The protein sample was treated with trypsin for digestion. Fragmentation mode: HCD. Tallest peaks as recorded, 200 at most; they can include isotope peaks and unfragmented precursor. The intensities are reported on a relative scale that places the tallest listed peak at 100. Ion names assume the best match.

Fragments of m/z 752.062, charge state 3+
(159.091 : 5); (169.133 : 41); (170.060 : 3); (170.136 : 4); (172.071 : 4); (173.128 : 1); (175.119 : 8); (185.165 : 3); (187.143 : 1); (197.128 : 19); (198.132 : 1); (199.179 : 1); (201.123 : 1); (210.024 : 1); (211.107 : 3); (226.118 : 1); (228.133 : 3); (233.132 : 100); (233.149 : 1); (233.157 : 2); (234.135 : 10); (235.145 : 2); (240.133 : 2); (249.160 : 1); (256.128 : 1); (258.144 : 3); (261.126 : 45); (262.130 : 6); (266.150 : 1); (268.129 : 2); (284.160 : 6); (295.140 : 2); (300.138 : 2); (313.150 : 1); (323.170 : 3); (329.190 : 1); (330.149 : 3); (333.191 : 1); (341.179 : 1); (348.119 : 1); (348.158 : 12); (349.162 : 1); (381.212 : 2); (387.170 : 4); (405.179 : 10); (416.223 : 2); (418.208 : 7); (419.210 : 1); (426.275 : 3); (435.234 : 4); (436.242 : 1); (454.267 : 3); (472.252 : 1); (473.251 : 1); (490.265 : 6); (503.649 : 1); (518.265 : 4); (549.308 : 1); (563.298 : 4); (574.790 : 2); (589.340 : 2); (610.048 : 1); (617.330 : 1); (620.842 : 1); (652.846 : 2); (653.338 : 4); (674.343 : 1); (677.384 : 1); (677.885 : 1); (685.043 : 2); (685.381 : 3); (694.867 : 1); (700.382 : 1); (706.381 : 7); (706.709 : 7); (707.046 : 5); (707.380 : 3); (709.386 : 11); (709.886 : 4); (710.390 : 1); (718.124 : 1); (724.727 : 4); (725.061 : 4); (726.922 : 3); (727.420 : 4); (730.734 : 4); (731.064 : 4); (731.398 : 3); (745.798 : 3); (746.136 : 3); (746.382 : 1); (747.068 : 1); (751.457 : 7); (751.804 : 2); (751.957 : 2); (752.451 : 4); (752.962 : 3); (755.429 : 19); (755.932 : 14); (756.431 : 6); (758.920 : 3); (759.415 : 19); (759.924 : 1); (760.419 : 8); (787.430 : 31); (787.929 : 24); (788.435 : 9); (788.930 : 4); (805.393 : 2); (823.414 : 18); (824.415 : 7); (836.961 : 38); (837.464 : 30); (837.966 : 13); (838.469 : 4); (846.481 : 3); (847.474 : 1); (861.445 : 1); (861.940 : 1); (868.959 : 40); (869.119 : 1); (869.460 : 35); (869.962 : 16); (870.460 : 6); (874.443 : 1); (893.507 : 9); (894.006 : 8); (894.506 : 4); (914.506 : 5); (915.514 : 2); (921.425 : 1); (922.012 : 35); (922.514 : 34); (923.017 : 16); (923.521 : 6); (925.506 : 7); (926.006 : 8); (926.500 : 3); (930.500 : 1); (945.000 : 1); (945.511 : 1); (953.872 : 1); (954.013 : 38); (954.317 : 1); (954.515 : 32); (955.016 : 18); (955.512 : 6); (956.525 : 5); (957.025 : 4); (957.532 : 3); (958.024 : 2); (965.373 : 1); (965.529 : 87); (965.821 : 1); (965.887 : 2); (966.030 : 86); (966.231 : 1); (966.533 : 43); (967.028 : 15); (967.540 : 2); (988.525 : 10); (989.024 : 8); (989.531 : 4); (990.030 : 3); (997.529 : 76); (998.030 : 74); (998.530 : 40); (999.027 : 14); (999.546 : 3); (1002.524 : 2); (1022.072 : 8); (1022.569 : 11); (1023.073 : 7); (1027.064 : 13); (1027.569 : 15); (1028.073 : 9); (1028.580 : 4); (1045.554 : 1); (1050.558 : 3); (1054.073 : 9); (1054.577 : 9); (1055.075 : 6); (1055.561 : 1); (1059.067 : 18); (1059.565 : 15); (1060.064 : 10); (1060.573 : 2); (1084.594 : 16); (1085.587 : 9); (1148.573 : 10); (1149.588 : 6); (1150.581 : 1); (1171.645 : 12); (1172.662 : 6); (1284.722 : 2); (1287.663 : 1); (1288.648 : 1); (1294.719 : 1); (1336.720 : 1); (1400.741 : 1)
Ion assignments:
  175.119 y1
  435.234 y3
  563.298 y4
  823.414 y6
  1148.573 y9
  574.790 y9^2+
  652.846 y10^2+
  709.386 y11^2+
  758.920 y12^2+
  787.430 y13^2+
  868.959 y14^2+
  925.506 y15^2+
  954.013 y16^2+
  997.529 y17^2+
  1054.073 y18^2+
  261.126 b2
  348.158 b3
  405.179 b4
  518.265 b5
  418.208 y3-NH3
  759.415 y6-CH4SO
  874.443 y7-CH4SO
  1287.663 y10-NH3
  620.842 y10-CH4SO^2+
  1400.741 y11-NH3
  677.384 y11-CH4SO^2+
  700.382 y11-H2O^2+
  726.922 y12-CH4SO^2+
  755.429 y13-CH4SO^2+
  836.961 y14-CH4SO^2+
  893.507 y15-CH4SO^2+
  922.012 y16-CH4SO^2+
  945.000 y16-H2O^2+
  965.529 y17-CH4SO^2+
  988.525 y17-H2O^2+
  1022.072 y18-CH4SO^2+
  1045.554 y18-NH3^2+
  197.128 b2-CH4SO
  284.160 b3-CH4SO
  330.149 b3-H2O
  341.179 b4-CH4SO
  387.170 b4-H2O
  454.267 b5-CH4SO
  617.330 b6-CH4SO
  233.132 a2
  490.265 a5
  746.382 precursor-NH3^3+
  173.128 internal-LS-CO
  201.123 internal-LS
  226.118 internal-QP
  240.133 internal-LSG-H2O
  258.144 internal-LSG
  198.132 b2-CH4SO isotope
  234.135 a2 isotope
  262.130 b2 isotope
  349.162 b3 isotope
  419.210 y3-NH3 isotope
  677.885 y11-CH4SO^2+ isotope
  709.886 y11^2+ isotope
  710.390 y11^2+ 2nd isotope
  727.420 y12-CH4SO^2+ isotope
  755.932 y13-CH4SO^2+ isotope
  756.431 y13-CH4SO^2+ 2nd isotope
  760.419 y6-CH4SO isotope
  787.929 y13^2+ isotope
  788.435 y13^2+ 2nd isotope
  824.415 y6 isotope
  837.464 y14-CH4SO^2+ isotope
  837.966 y14-CH4SO^2+ 2nd isotope
  838.469 y14-CH4SO^2+ 3rd isotope
  869.460 y14^2+ isotope
  869.962 y14^2+ 2nd isotope
  870.460 y14^2+ 3rd isotope
  894.006 y15-CH4SO^2+ isotope
  894.506 y15-CH4SO^2+ 2nd isotope
  922.514 y16-CH4SO^2+ isotope
  923.017 y16-CH4SO^2+ 2nd isotope
  923.521 y16-CH4SO^2+ 3rd isotope
  926.006 y15^2+ isotope
  926.500 y15^2+ 2nd isotope
  954.515 y16^2+ isotope
  955.016 y16^2+ 2nd isotope
  955.512 y16^2+ 3rd isotope
  966.030 y17-CH4SO^2+ isotope
  966.533 y17-CH4SO^2+ 2nd isotope
  967.028 y17-CH4SO^2+ 3rd isotope
  989.024 y17-H2O^2+ isotope
  989.531 y17-H2O^2+ 2nd isotope
  990.030 y17-H2O^2+ 3rd isotope
  998.030 y17^2+ isotope
  998.530 y17^2+ 2nd isotope
  999.027 y17^2+ 3rd isotope
  1022.569 y18-CH4SO^2+ isotope
  1023.073 y18-CH4SO^2+ 2nd isotope
  1054.577 y18^2+ isotope
  1055.075 y18^2+ 2nd isotope
Possible identities:
  M[+15.9949]LSGLYGVLRPLDLM[+15.9949]QPYR: 0.99
Calculated mass: 2253.1650 Da; Matched intensity: 78%; Cleavages seen: 14 of 18; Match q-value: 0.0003; Precursor neutral mass: 2253.164 Da